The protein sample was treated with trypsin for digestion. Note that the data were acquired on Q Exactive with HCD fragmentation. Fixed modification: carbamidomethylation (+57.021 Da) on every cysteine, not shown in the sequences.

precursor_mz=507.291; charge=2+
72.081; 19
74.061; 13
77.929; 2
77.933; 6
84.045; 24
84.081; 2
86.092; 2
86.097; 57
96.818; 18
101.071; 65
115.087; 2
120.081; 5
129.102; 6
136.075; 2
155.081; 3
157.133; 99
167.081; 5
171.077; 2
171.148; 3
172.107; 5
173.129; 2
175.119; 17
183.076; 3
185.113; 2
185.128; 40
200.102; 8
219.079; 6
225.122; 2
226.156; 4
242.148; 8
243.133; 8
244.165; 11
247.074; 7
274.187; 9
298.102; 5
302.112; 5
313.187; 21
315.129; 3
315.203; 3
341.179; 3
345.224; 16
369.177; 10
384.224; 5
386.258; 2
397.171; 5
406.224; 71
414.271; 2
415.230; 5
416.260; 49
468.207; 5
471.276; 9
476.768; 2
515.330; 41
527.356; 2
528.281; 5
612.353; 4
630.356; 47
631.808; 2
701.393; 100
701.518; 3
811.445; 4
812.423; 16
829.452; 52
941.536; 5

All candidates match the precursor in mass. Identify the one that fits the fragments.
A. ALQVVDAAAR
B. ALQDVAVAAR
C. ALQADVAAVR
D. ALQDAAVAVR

Choice C, ALQADVAAVR. How many b and y ions does each candidate match? 6 for A, 7 for B, 12 for C and 9 for D.

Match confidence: 99%
Annotation:
72.081,imm V
84.045,imm Q-NH3
86.097,imm L/I
101.071,imm Q
157.133,a2
172.107,internal QA-CO
175.119,y1
185.128,b2
200.102,internal QA
242.148,internal LQ
274.187,y2
313.187,b3
315.129,internal QAD
345.224,y3
384.224,b4
406.224,y8-H2O²⁺
415.230,y8²⁺
416.260,y4
515.330,y5
630.356,y6
701.393,y7
811.445,y8-H2O
812.423,y8-NH3
829.452,y8